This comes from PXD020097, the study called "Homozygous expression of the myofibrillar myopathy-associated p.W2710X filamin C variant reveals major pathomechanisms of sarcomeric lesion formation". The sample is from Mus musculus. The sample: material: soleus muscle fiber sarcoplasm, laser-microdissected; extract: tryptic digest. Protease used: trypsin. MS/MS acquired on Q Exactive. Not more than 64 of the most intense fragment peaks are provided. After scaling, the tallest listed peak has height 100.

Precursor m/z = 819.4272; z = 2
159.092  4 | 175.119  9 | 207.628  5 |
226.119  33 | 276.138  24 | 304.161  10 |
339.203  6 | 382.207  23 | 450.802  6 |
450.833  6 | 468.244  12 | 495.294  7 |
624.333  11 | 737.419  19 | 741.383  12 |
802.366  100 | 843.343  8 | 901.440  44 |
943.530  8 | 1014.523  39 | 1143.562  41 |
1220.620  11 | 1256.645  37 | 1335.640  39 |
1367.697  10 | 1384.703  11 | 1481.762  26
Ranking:
  [Carbamidomethyl]-VPQLEIVPNSAEER (high, 85%)
Chemical formula: C70H116N20O25
Monoisotopic mass: 1636.8420 Da
Matched intensity: 78%
Bonds covered: 9 of 13
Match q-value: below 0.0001
Protein match: Alpha-S1-casein (CSN1S1, P02662)
Protein positions: 121-134
Organism: Bos taurus
Measured neutral mass: 1636.840 Da
Matched peaks: [(175.119, "y1"), (226.119, "int(PQ)"), (304.161, "y2"), (339.203, "int(PQL)"), (382.207, "b3"), (468.244, "int(PQLE)"), (495.294, "b4"), (624.333, "b5"), (737.419, "b6"), (741.383, "y13++"), (802.366, "y7"), (901.440, "y8"), (1014.523, "y9"), (1143.562, "y10"), (1256.645, "y11"), (1384.703, "y12"), (1481.762, "y13")]